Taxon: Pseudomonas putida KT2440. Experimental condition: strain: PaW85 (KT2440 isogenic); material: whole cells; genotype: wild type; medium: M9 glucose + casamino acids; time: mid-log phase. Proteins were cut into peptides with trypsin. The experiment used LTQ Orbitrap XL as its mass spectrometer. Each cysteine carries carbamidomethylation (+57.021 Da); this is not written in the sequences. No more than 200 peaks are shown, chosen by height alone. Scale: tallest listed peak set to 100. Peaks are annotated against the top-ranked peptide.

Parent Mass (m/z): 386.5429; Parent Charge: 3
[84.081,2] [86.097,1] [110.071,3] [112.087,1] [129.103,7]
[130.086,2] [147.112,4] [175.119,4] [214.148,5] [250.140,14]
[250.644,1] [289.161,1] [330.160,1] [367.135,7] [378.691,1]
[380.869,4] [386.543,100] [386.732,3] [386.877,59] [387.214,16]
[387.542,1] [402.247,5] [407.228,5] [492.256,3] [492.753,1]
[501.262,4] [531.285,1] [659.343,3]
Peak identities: y1 (175.119), y2 (289.161), y3 (402.247), y4 (531.285), y5 (659.343), b4(2+) (250.140), b6(2+) (378.691), b8(2+) (492.256), precursor-NH3(3+) (380.869), precursor(3+) (386.543), imm(L/I) (86.097), imm(R-NH3) (112.087), b4(2+)+i (250.644), precursor(3+)+i (386.877), precursor(3+)+2i (387.214), b8(2+)+i (492.753)
Top candidate: ARRDQELNR
Match confidence: high, 99%
Mods: none
Calculated monoisotopic mass: 1156.6061 Da
Mass error: +0.7 ppm
Cleavages seen: 5 of 8
Protein: Nucleoprotein/polynucleotide-associated enzyme (PP_1658, Q88MB6)
Protein's organism: Pseudomonas putida
Residues whose order the peaks leave open: A1-D4